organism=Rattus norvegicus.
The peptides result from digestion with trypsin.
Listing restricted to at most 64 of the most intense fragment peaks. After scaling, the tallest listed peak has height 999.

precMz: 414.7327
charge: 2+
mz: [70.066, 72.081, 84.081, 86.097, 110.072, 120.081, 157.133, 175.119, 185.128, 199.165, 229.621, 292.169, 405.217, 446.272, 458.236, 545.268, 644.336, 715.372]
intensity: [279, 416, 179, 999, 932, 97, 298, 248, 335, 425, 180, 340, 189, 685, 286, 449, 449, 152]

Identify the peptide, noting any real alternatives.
{"LAVSPGER": "99%"}

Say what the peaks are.
86.097 Imm-L/I
545.268 y5
644.336 y6
72.081 Imm-V
185.128 b2
157.133 a2
458.236 y4
70.066 Imm-P
175.119 y1
229.621 y4^2
715.372 y7

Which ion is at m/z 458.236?
m/z 458.236 is y4: the last 4 residues (PGER), charge 1+.

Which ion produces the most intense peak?
m/z 86.097 is identified as Imm-L/I, representing the immonium ion of leucine or isoleucine.